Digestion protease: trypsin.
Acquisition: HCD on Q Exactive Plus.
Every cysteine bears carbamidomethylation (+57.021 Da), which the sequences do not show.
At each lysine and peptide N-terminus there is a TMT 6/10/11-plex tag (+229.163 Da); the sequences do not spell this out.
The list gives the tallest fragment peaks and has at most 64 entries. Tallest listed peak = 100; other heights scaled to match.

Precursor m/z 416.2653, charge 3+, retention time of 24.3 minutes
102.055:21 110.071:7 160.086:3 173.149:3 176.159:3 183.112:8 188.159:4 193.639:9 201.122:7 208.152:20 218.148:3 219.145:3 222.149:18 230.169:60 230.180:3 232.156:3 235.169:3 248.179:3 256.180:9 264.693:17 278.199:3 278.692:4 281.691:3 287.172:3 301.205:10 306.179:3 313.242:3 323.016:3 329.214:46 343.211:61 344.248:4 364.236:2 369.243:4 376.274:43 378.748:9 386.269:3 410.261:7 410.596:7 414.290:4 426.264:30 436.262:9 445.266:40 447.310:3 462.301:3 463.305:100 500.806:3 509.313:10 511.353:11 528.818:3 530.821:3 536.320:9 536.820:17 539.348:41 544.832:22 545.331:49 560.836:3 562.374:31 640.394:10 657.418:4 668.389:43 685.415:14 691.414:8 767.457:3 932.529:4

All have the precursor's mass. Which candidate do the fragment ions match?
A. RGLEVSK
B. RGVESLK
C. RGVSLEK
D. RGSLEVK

A, namely RGLEVSK.

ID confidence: confident, 99%
Fragment ions:
463.305 y2
343.211 b4^2
230.169 whole tag
376.274 y1
668.389 b4-NH3
539.348 b3-NH3
562.374 y3
426.264 b2-NH3
102.055 E immonium
222.149 b2^2
685.415 b4
436.262 b6^2
193.639 b1^2
691.414 y4
410.596 p-H2O^3 iso1
410.261 p-H2O^3
657.418 a4
278.692 b3^2
232.156 y2^2
386.269 b1
767.457 b5-NH3
281.691 y3^2